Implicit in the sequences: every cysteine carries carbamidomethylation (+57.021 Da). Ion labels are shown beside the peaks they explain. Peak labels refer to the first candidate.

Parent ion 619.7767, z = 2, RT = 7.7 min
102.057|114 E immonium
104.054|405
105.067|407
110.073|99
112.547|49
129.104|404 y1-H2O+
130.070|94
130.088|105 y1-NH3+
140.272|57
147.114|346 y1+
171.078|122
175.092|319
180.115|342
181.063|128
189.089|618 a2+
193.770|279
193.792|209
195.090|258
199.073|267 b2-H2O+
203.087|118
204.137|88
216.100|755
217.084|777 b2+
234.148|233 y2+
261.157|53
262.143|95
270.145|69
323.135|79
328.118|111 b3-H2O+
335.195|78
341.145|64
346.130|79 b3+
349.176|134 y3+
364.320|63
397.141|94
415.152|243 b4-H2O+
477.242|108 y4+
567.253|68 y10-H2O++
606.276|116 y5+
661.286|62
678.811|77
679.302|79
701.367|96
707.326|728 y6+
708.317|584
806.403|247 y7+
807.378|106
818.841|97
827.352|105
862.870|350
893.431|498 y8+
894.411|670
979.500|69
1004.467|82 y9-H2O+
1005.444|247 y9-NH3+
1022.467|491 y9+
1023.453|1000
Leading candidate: SQ[+0.9840]ESVTEQDSK
Certainty: firm, 99%
Close rivals: none found
Molecular formula: C48H79N13O25
Calculated mass: 1237.5310 Da
Precursor error: +6.3 ppm
Share of listed intensity explained: 44%
Measured neutral mass: 1237.539 Da
Residues whose order the peaks leave open: S1-Q2

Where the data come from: Species: Homo sapiens. Dissociation method: HCD.